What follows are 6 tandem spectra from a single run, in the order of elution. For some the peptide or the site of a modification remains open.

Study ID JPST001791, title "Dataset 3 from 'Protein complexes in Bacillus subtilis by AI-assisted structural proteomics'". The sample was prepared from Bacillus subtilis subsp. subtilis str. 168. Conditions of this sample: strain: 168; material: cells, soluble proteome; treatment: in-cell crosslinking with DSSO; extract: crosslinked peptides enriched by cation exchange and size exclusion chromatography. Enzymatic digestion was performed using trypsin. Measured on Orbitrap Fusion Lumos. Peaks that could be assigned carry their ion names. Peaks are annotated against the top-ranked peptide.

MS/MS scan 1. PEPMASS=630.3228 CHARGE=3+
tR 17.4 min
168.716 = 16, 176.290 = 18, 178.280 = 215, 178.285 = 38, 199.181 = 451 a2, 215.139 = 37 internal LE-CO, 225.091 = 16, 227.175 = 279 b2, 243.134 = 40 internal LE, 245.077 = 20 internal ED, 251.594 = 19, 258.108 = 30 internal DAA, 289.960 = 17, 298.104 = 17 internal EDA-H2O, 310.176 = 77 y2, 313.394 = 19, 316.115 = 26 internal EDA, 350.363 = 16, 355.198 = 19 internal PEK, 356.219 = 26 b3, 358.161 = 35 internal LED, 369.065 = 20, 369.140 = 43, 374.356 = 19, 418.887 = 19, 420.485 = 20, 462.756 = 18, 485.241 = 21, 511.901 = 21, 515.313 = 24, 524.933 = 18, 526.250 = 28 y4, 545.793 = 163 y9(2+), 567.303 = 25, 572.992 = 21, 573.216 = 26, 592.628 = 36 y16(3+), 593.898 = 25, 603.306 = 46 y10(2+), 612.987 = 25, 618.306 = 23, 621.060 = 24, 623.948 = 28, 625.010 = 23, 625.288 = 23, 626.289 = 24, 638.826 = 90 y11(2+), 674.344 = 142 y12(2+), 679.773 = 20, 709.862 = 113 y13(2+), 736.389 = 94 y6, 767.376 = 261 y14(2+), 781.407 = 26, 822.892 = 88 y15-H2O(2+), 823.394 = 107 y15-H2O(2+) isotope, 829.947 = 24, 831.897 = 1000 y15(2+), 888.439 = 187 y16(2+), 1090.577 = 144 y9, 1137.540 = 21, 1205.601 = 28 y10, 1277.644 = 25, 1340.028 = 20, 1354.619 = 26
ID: LLEDAAADPEKPISEYK [99%]
PTMs: none
Monoisotopic mass: 1887.9466 Da
Protein: Surfactin synthase subunit 1 (srfAA, P27206)
Measured neutral mass: 1887.947 Da

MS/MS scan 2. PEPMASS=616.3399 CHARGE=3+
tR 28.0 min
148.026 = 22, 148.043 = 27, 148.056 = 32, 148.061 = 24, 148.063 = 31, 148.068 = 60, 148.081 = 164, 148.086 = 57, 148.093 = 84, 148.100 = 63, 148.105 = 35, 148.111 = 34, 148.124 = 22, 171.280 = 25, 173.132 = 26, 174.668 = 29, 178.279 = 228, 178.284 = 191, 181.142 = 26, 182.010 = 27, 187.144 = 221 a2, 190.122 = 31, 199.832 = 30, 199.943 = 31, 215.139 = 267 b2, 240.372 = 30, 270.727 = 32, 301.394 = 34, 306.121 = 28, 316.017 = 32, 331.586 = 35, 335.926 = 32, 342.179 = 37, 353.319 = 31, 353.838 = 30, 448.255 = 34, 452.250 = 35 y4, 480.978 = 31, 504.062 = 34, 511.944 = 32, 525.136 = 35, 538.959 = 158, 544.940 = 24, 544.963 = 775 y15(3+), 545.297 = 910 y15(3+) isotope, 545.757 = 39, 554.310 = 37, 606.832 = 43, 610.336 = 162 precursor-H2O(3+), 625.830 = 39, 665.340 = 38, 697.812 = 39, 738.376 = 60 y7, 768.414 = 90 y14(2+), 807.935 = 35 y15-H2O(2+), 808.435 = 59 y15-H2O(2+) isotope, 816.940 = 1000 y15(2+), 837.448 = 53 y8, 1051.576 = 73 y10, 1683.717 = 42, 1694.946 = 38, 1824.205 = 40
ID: LTPSLFHTIVNTASFAK [90%]
PTMs: none
Monoisotopic mass: 1845.9989 Da
Protein: Surfactin synthase subunit 2 (srfAB, Q04747)
Measured neutral mass: 1845.998 Da

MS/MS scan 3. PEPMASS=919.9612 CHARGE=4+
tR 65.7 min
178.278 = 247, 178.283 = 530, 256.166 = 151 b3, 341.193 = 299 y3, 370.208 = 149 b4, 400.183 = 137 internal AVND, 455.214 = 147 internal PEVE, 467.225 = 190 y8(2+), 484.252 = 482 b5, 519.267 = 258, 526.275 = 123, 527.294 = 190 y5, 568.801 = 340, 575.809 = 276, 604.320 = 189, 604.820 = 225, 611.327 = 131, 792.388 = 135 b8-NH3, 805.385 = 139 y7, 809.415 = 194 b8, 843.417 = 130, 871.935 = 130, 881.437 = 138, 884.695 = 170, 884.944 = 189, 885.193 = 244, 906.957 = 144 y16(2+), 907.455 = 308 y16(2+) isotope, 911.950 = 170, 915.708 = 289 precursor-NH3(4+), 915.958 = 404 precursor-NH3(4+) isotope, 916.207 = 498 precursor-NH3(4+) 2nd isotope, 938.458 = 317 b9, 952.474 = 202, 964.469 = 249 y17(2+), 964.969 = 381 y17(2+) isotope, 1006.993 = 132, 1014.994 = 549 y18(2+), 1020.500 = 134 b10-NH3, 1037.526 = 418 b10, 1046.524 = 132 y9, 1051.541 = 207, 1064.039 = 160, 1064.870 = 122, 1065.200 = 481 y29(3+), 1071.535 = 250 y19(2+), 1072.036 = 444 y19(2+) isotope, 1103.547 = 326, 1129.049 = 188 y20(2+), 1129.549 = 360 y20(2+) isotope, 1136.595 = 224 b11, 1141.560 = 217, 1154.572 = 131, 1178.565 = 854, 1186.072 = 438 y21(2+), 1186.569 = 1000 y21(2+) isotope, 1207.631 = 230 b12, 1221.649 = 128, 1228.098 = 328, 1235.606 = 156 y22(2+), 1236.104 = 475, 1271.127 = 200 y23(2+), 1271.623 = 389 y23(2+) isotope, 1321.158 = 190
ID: AALNNPEVEVVAVNDLTDANM(+15.99)LAHLLQYDSVHGK [99%]
PTMs: oxidation on M21
Monoisotopic mass: 3675.8203 Da
Protein: Glyceraldehyde-3-phosphate dehydrogenase 1 (gapA, P09124)
Measured neutral mass: 3675.816 Da

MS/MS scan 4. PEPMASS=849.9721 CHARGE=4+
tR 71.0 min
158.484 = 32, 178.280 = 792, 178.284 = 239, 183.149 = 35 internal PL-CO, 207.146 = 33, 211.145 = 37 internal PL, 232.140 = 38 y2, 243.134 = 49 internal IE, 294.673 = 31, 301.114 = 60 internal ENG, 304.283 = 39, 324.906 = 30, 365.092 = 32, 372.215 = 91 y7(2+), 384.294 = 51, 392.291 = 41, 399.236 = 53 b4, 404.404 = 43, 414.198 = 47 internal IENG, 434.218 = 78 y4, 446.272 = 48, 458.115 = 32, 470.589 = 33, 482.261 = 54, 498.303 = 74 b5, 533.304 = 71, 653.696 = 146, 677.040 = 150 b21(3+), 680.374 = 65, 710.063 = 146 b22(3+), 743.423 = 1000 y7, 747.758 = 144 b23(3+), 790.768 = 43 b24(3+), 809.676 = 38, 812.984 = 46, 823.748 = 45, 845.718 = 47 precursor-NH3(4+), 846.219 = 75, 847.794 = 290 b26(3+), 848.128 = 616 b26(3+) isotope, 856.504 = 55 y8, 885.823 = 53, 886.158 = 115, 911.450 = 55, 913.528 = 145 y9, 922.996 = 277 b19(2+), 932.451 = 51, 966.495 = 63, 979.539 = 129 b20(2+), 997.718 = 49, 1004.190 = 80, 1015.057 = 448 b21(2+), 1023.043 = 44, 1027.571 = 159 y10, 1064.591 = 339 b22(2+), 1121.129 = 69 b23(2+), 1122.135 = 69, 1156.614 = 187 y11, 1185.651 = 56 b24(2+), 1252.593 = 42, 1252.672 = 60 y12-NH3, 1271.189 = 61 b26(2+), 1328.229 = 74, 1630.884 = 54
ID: VGNKVPLIAVGSIHSADDALAVIENGIPLVAMGR [90%]
PTMs: none
Monoisotopic mass: 3395.8599 Da
Protein: Probable NADH-dependent flavin oxidoreductase YqiG (yqiG, P54524)
Measured neutral mass: 3395.859 Da

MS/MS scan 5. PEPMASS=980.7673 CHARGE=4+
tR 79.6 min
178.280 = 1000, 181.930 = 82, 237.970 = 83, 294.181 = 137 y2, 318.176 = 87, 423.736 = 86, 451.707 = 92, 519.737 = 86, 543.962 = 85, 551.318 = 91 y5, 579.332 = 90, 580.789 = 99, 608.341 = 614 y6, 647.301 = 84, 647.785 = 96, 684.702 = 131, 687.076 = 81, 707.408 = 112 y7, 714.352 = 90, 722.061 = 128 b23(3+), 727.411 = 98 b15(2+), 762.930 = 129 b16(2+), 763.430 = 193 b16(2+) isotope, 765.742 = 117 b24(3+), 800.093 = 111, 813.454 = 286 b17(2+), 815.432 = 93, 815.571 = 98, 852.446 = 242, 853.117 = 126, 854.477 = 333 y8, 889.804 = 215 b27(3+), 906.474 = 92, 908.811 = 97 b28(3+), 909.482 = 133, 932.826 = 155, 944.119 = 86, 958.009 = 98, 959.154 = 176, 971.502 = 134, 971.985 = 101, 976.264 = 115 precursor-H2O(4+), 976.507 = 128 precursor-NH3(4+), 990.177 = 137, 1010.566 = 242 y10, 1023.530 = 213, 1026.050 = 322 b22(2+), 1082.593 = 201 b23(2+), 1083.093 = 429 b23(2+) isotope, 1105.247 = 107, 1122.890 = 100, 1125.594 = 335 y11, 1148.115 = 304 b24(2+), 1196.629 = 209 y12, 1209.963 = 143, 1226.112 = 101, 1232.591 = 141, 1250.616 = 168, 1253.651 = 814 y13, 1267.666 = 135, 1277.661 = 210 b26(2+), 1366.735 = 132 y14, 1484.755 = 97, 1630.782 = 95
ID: KDGKLPVVNFAAGGVATPADAALMMQLGADGVFVGSGIFK [90%]
PTMs: none
Monoisotopic mass: 3919.0376 Da
Protein: Pyridoxal 5'-phosphate synthase subunit PdxS (pdxS, P37527)
Measured neutral mass: 3919.040 Da

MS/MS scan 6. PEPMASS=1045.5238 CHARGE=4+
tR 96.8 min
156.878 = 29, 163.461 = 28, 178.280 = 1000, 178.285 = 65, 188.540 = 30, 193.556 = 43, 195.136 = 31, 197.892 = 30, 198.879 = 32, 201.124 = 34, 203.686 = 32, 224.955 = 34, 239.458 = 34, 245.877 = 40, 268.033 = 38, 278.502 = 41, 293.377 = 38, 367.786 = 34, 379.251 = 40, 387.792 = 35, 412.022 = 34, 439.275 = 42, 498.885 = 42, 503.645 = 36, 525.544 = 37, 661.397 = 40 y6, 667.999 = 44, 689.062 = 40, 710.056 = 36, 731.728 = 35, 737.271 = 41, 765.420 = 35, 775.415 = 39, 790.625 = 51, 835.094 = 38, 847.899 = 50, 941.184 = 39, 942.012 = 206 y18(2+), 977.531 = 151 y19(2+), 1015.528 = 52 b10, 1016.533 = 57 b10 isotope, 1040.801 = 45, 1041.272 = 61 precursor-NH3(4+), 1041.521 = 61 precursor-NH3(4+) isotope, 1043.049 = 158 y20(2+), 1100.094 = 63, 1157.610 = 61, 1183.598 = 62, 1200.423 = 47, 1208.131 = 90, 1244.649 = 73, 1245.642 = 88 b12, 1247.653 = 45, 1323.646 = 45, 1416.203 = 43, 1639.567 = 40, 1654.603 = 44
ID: VLGTDVSETLMVGDNYATDIMAGINAGMDTLLVHTGVTKR [60%]; else anything else [40%]
Measured neutral mass: 4178.066 Da